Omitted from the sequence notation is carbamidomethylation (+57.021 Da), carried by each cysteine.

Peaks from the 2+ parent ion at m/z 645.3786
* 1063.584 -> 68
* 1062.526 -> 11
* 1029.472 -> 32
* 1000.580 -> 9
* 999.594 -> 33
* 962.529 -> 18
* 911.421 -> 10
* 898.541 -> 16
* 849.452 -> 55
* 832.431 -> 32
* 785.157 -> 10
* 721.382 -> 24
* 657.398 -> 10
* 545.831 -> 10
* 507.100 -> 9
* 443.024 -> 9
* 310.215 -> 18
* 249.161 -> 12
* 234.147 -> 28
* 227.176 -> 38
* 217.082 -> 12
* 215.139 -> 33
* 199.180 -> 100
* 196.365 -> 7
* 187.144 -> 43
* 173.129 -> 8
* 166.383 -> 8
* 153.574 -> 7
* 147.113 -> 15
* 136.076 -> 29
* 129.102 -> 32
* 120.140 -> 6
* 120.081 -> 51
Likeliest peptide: LLTLQNM(+15.99)LLSK, 99%
Calculated monoisotopic mass: 1288.7425 Da
Precursor error: +0.1 ppm
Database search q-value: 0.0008
Protein: Protein AATF (LOC113506159, A0A7E5WWA5)
Location: 273-283
Protein's organism: Trichoplusia ni
Residues the ladder does not order: N6-L9
Peak labels:
* 1063.584 -> 68 "y9+"
* 1062.526 -> 11 "none"
* 1029.472 -> 32 "none"
* 1000.580 -> 9 "none"
* 999.594 -> 33 "none"
* 962.529 -> 18 "y8+"
* 911.421 -> 10 "none"
* 898.541 -> 16 "y8-CH4SO+"
* 849.452 -> 55 "y7+"
* 832.431 -> 32 "y7-NH3+"
* 785.157 -> 10 "none"
* 721.382 -> 24 "y6+"
* 657.398 -> 10 "y6-CH4SO+"
* 545.831 -> 10 "none"
* 507.100 -> 9 "none"
* 443.024 -> 9 "none"
* 310.215 -> 18 "b3-H2O+"
* 249.161 -> 12 "none"
* 234.147 -> 28 "y2+"
* 227.176 -> 38 "b2+"
* 217.082 -> 12 "none"
* 215.139 -> 33 "internal LT"
* 199.180 -> 100 "a2+"
* 196.365 -> 7 "none"
* 187.144 -> 43 "internal LT-CO"
* 173.129 -> 8 "none"
* 166.383 -> 8 "none"
* 153.574 -> 7 "none"
* 147.113 -> 15 "y1+"
* 136.076 -> 29 "none"
* 129.102 -> 32 "y1-H2O+"
* 120.140 -> 6 "none"
* 120.081 -> 51 "none"

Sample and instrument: Species in the dataset: Spodoptera frugiperda and Trichoplusia ni. Sample conditions: strain: High Five; material: cells; extract: tryptic peptides, high pH reversed-phase prefractionated; method: MaxQuant Andromeda peak list, HCD FTMS. Digested with trypsin. Note that fragments of known charge are reported as if singly charged.